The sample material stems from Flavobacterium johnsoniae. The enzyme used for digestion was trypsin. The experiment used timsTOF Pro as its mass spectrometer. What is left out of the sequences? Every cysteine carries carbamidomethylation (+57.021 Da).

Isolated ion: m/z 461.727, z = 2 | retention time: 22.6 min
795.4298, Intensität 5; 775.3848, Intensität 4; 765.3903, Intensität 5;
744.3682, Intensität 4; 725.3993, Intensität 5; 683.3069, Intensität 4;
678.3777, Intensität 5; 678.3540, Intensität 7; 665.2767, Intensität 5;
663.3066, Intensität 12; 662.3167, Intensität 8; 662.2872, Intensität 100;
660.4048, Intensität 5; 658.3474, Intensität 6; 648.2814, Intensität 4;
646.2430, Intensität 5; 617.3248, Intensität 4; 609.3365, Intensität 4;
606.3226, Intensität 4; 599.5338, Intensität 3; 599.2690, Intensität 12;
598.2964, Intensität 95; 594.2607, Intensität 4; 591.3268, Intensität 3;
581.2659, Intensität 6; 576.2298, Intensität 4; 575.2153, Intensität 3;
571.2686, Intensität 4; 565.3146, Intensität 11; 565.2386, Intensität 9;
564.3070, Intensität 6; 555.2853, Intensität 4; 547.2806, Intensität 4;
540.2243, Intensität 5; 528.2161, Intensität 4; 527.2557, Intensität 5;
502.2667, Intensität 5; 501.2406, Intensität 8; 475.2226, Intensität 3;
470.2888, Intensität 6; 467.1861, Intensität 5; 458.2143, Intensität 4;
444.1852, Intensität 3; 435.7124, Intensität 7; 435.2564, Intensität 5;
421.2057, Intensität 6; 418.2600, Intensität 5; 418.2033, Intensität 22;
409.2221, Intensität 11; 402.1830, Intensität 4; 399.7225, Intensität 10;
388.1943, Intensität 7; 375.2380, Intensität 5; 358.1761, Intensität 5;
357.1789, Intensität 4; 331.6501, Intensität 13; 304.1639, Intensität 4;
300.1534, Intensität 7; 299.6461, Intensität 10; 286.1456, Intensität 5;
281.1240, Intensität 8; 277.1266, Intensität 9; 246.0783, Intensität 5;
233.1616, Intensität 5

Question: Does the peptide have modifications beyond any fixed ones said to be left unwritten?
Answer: Modified: yes (oxidation on M4).

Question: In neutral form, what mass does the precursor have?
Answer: It comes to 921.439 Da, via (m/z − 1.00728) × 2.

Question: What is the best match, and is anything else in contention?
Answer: FIPM[Oxidation]NER
ID confidence: almost certain, 99%

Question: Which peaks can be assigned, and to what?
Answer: 304.1639 = y2+, 418.2033 = y3+, 565.2386 = y4+, 662.2872 = y5+, 331.6501 = y5++, 775.3848 = y6+, 388.1943 = y6++, 286.1456 = y2-H2O+, 501.2406 = y4-CH4SO+, 598.2964 = y5-CH4SO+, 233.1616 = a2+